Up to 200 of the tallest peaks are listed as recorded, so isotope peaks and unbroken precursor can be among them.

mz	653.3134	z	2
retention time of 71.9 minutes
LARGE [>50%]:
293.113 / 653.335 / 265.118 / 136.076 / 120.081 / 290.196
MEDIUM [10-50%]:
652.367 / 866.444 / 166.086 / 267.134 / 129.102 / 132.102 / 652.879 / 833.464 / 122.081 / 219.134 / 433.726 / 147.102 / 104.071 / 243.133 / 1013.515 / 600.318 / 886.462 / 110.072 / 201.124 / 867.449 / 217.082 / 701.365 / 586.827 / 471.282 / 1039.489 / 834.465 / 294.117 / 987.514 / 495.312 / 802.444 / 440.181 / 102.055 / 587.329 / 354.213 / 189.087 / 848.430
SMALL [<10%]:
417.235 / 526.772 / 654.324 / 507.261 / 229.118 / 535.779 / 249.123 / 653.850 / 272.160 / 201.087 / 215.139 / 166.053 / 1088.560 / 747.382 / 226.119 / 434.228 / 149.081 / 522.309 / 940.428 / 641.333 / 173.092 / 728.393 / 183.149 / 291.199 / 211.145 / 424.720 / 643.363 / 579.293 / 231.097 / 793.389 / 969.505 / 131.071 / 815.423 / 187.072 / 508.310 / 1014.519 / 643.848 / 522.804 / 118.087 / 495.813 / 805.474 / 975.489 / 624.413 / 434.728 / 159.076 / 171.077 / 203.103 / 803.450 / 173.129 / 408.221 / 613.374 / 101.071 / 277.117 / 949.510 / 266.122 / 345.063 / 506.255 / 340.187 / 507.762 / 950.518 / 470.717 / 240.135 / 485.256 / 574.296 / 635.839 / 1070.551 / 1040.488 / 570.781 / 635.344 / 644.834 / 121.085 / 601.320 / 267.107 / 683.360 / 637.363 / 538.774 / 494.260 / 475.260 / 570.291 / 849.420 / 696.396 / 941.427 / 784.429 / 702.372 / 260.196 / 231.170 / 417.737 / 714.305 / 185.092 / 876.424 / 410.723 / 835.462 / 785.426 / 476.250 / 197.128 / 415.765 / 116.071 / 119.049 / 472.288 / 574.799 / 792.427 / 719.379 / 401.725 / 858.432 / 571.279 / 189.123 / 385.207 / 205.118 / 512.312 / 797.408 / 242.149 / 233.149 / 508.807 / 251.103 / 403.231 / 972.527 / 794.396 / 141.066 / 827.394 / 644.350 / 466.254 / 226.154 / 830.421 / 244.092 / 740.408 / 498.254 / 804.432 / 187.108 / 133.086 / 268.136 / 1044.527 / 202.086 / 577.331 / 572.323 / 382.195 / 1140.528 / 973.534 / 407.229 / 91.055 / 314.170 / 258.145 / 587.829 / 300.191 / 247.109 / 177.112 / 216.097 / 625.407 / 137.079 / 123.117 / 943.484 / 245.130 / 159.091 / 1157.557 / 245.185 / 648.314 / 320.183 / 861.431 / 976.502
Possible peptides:
1. YEFPQKM(ox)VTF: very strong
Mass error: +0.9 ppm; Intensity explained: 39%; Bonds covered: 7 of 9; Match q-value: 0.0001; From protein: E3 ubiquitin-protein ligase UBR3 (UBR3, Q6ZT12); Organism: Homo sapiens; Precursor neutral mass: 1304.612 Da; Residues the ladder does not order: Y1-E2, P4-Q5
Peak labels: immonium Q (101.071); immonium E (102.055); immonium F (120.081); immonium F 13C (121.085); immonium Y (136.076); immonium Y 13C (137.079); y1 (166.086); y2-H2O (249.123); a2 (265.118); a2 13C (266.122); y2 (267.134); y2 13C (268.136); b2 (293.113); b2 13C (294.117); int. PQK (354.213); y7-CH4SO²⁺ (401.725); y7-H2O²⁺ (424.720); y7²⁺ (433.726); y7²⁺ 13C (434.228); y7²⁺ 13C2 (434.728); b3 (440.181); b7²⁺ (470.717); y8-CH4SO²⁺ (475.260); int. KM(ox)VT (476.250); y8-H2O²⁺ (498.254); y8²⁺ (507.261); y8²⁺ 13C (507.762); y5-CH4SO (577.331); int. PQKM(ox)V (600.318); int. PQKM(ox)V 13C (601.320); y5 (641.333); int. PQKM(ox)VT (701.365); int. PQKM(ox)VT 13C (702.372); b6 (793.389); b6 13C (794.396); y7-CH4SO (802.444); y7-CH4SO 13C (803.450); y7-H2O (848.430); y7-NH3 (849.420); y7 (866.444); y7 13C (867.449); b7-CH4SO (876.424); b7 (940.428); b7 13C (941.427); y8-CH4SO (949.510); y8-CH4SO 13C (950.518); b8-CH4SO (975.489); y8 (1013.515); y8 13C (1014.519); b8 (1039.489); b8 13C (1040.488)

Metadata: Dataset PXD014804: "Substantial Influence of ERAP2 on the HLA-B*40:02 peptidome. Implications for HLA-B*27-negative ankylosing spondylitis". The sample was taken from Homo sapiens. Conditions of this sample: strain: HMy2.C1R transfected with HLA-B*40:02; material: B lymphoblastoid cells; extract: HLA class I-bound peptides (W6/32 immunoaffinity, acid elution). The peptides were measured without protease digestion. MS instrument: Q Exactive | fragmentation: HCD.